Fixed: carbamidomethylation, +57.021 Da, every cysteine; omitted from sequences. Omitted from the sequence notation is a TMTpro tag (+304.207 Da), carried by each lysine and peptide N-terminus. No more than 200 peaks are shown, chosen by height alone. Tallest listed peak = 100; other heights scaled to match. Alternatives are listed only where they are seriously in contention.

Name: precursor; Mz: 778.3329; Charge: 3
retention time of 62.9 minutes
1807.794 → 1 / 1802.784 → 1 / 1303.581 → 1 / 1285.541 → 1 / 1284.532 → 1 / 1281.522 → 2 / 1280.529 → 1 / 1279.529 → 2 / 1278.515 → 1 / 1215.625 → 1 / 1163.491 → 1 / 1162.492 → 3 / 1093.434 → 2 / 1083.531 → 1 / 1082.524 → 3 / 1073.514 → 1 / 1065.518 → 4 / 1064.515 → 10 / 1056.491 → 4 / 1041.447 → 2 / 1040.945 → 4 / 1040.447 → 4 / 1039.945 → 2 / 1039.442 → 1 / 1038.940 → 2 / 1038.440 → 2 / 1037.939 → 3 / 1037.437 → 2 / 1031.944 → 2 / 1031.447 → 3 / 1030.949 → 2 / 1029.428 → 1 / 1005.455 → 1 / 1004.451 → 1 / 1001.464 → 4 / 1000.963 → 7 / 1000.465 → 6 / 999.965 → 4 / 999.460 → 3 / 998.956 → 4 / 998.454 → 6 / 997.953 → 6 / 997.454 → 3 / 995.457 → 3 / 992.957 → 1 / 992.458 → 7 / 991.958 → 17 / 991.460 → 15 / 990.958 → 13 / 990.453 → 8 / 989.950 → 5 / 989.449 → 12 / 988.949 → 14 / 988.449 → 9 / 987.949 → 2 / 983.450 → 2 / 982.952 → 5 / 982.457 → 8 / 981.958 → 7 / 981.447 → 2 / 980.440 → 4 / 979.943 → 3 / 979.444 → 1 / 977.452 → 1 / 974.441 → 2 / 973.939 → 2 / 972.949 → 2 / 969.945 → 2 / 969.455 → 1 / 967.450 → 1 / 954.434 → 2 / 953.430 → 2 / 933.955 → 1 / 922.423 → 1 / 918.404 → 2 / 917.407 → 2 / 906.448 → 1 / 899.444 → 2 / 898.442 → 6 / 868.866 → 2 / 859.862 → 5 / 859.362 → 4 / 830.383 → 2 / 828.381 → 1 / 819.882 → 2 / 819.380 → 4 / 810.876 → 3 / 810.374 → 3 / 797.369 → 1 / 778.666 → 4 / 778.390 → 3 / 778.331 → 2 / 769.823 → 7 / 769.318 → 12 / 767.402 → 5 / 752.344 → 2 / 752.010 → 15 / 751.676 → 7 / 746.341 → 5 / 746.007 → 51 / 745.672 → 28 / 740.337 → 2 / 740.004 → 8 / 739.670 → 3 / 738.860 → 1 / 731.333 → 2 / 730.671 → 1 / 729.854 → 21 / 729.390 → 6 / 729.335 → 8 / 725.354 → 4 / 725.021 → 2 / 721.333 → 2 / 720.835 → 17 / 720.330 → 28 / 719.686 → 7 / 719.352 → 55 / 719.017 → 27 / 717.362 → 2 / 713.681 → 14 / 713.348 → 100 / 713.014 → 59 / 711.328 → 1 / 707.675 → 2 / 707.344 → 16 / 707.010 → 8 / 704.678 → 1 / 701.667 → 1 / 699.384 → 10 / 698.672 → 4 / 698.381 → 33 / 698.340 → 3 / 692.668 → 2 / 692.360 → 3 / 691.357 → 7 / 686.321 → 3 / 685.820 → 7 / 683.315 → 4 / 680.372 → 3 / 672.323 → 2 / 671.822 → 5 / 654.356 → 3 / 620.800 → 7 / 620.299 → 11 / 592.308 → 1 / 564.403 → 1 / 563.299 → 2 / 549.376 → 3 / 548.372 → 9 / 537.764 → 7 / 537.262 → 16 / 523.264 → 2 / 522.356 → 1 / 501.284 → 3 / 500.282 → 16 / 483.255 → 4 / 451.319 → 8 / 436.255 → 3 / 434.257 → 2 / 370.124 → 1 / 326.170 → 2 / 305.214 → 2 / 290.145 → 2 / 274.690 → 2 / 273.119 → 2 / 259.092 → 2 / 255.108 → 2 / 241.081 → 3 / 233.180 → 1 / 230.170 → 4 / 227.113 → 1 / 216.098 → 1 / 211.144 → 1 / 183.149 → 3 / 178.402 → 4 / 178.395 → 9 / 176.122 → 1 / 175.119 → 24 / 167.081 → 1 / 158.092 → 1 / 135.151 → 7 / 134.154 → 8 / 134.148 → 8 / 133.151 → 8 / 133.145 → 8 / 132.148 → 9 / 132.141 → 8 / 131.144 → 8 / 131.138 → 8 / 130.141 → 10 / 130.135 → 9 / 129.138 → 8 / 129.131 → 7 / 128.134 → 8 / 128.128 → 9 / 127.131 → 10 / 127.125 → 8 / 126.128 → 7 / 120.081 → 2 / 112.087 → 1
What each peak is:
* 175.119 = y1 +R
* 290.145 = y2 +D
* 500.282 = y4 +PL
* 698.381 = y6 +PT
* 436.255 = b1 +M
* 683.315 = b3 +SC
* 830.383 = b4 +F
* 917.407 = b5 +S
* 1073.514 = b6 +R
* 537.262 = b6^2
* 158.092 = y1-17
* 273.119 = y2-17
* 483.255 = y4-17
* 680.372 = y6-18
* 767.402 = y7-98
* 898.442 = y8-98
* 1162.492 = y10-98
* 1056.491 = b6-17
* 620.299 = b8-98^2
* 685.820 = b9-98^2
* 769.318 = b10-98^2
* 1030.949 = b15-98^2
* 745.672 = precursor-98^3
* 778.331 = precursor^3
* 326.170 = int PLD
* 112.087 = R-17 immonium
* 120.081 = F immonium
* 305.214 = intact tag
* 126.128 = tag reporter
* 127.125 = tag reporter
* 127.131 = tag reporter
* 128.128 = tag reporter
* 128.134 = tag reporter
* 129.131 = tag reporter
* 129.138 = tag reporter
* 130.135 = tag reporter
* 130.141 = tag reporter
* 131.138 = tag reporter
* 131.144 = tag reporter
* 132.141 = tag reporter
* 132.148 = tag reporter
* 133.145 = tag reporter
* 133.151 = tag reporter
* 134.148 = tag reporter
* 134.154 = tag reporter
* 135.151 = tag reporter
* 176.122 = y1 13C
* 501.284 = y4 13C
* 537.764 = b6^2 13C
* 620.800 = b8-98^2 13C
* 686.321 = b9-98^2 13C
* 699.384 = y6 13C
* 746.007 = precursor-98^3 13C
* 746.341 = precursor-98^3 13C2
* 769.823 = b10-98^2 13C
* 778.666 = precursor^3 13C
* 899.444 = y8-98 13C
* 918.404 = b5 13C
* 1031.447 = b15-98^2 13C
* 1031.944 = b15-98^2 13C2
* 1163.491 = y10-98 13C
Proposed peptides:
  MSCFSRPS(+79.97)MS(+79.97)PTPLDR | almost certain
PTMs: phosphorylation on S8 and phosphorylation on S10
Calculated monoisotopic mass: 2331.9777 Da
Intensity explained: 37%
Cleavages seen: 9 of 15
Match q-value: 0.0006
Source protein: Serine/arginine repetitive matrix protein 2 (SRRM2, Q9UQ35)
Position in protein: 2114-2129
Protein's organism: Homo sapiens
Order not fixed by the main ion series: S2-C3, P7-S10, P11-T12, P13-L14

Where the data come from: The sample was sourced from Homo sapiens. The study examines the dependency of acute leukemia cells on noncanonical PI3Kγ signaling, including PAK1 as a substrate, and the effects of the PI3Kγ inhibitor eganelisib. These runs are two injections of one TMTpro-18plex multiplexed phosphopeptide-enriched sample, so the conditions are mixed within each run. Urea lysis, reduction/alkylation, LysC/trypsin digestion, TMTpro-18plex labelling, Fe-NTA phosphopeptide enrichment (mini-phos), StageTip desalting; nanoLC on Accucore C18 column, Orbitrap Fusion Lumos with FAIMSpro, high-resolution MS2. Protein digestion was performed with trypsin. Instrument = Orbitrap Fusion Lumos; fragmentation = HCD.